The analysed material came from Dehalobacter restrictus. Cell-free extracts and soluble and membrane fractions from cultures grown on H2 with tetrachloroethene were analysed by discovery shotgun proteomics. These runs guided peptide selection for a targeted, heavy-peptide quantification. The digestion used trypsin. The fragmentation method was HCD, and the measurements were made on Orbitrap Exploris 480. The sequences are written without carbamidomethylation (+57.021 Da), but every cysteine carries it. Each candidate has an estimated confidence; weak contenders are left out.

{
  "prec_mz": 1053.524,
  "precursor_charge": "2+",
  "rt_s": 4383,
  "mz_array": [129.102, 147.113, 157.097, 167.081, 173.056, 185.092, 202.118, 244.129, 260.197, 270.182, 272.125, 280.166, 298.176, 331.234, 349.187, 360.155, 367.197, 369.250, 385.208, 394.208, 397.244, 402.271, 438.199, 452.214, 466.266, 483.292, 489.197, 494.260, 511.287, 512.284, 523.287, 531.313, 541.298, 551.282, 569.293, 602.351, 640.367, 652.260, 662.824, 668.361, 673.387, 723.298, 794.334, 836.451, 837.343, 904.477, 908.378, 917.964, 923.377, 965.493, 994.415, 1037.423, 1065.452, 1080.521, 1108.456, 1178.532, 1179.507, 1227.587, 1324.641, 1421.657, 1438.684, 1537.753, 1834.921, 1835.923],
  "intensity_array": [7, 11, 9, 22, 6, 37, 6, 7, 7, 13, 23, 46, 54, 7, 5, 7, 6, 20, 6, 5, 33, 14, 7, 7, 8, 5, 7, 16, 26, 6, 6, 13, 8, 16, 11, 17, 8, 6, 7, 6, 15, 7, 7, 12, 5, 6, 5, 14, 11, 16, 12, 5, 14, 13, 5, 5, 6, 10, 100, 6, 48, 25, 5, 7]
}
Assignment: DGVPSIVNPFDEYAAEAAIK (prob. 0.99)
Modifications: none | Theoretical neutral mass: 2105.0317 Da | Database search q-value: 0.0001 | Source protein: Electron transfer flavoprotein small subunit (GQ588_09505, A0A857DJG6) | Position in protein: 28-47 | Neutral mass: 2105.033 Da
Annotated peaks: y12+ (1324.641), int(PSI) (298.176), y13+ (1438.684), int(PSI-H2O) (280.166), int(PS) (185.092), int(VPSI) (397.244), int(PSIVN) (511.287), y14+ (1537.753), b3+ (272.125), int(PS-H2O) (167.081), y6+ (602.351), y9+ (965.493), b6-H2O+ (551.282), y7+ (673.387), y4+ (402.271), y17++ (917.964), y5+ (531.313), y10+ (1080.521), y8+ (836.451), b6+ (569.293), y1+ (147.113), y11+ (1227.587), int(GV) (157.097), a6+ (541.298), a7+ (640.367), y1-H2O+ (129.102), int(PFDEYA) (723.298), a3+ (244.129), y3+ (331.234), y12++ (662.824), int(PFDE) (489.197), y2+ (260.197), y17+ isotope (1835.923), int(PFD) (360.155), b5-H2O+ (438.199), b7+ (668.361), y13-NH3+ (1421.657), int(EAAI) (385.208), int(PFDEY) (652.260), b2+ (173.056), y17+ (1834.921)